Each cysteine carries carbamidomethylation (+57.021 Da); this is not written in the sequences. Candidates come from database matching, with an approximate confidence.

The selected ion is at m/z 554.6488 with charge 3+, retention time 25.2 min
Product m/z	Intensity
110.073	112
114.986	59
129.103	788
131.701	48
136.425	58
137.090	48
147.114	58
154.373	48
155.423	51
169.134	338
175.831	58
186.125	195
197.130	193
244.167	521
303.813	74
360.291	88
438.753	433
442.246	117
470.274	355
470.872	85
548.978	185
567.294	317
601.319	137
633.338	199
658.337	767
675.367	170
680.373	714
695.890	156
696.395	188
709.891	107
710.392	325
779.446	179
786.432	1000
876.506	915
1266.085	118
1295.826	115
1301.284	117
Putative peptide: RIAEMGKPVLGEHPK, probability 0.99
Theoretical neutral mass: 1660.9083 Da | Error: +9.8 ppm | Protein's organism: Homo sapiens | Measured neutral mass: 1660.925 Da | Order not fixed by the main ion series: R1-E4, G11-H13
Fragment ions: [(147.114, "y1"), (244.167, "y2"), (567.294, "y5"), (680.373, "y6"), (779.446, "y7"), (876.506, "y8"), (438.753, "y8++"), (470.274, "b4"), (601.319, "b5"), (658.337, "b6"), (786.432, "b7"), (442.246, "b8++"), (709.891, "b13++"), (129.103, "y1-H2O"), (548.978, "precursor-NH3+++"), (169.134, "int PV-CO"), (186.125, "int GK"), (197.130, "int PV"), (633.338, "int PVLGEH"), (110.073, "imm(H)")]

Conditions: Material from Homo sapiens was analysed. Peptides were produced with trypsin as the protease. Dissociation method: HCD.